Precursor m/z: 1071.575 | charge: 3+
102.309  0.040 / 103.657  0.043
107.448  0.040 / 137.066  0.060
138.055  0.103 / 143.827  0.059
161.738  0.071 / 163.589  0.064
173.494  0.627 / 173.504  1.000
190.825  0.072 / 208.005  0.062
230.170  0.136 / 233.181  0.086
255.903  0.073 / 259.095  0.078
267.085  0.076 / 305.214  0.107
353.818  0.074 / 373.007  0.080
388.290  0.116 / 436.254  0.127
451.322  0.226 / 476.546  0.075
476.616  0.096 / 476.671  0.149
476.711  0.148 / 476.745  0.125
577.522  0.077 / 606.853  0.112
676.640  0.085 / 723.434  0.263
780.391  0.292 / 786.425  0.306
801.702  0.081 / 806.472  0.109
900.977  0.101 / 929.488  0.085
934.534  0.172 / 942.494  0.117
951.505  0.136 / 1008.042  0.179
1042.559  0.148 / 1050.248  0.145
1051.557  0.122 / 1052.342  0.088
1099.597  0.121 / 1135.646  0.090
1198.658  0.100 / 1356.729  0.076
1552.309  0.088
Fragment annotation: 305.214 (tag ion); 436.254 (b1); 451.322 (y1); 606.853 (b5++); 723.434 (y4); 780.391 (b4); 786.425 (b8++); 806.472 (y5-CH4SO); 900.977 (b10++); 934.534 (y6-CH4SO); 942.494 (b11-H2O++); 951.505 (b11++); 1008.042 (b12++); 1042.559 (b13-H2O++); 1050.248 (p-CH4SO+++); 1051.557 (b13++); 1099.597 (b14-NH3++); 1198.658 (y8)
Potential peptides: {"[+304.2071]-MQTDK[+304.2071]PFDQTTISLQM[+15.9949]GTNK[+304.2071]": "99%"}
Modified residues: a TMTpro tag on the N-terminus, a TMTpro tag on K5, oxidation on M16 and a TMTpro tag on K20 | Formula: C120[13C]21H233N29[15N]6O44S2 | Theoretical neutral mass: 3211.7039 Da | Intensity explained: 41% | Bond coverage: 10 of 19 | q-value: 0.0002 | Protein match: Calponin-3 (Cnn3, Q9DAW9) | Residues: 193-212 | Organism: Mus musculus

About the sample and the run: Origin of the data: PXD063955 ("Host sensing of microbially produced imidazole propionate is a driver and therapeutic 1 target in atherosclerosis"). Sampled organism(s): Mus musculus. Cells lysed in 2% SDS/TCEP buffer with protease and phosphatase inhibitors, boiled, clarified; protein digested and analysed by LC-MS/MS on an Orbitrap Fusion, likely isobaric-labelled multiplexes with peptide fractions. Protease used: trypsin. The instrument in this experiment was Orbitrap Fusion; ions were fragmented by HCD.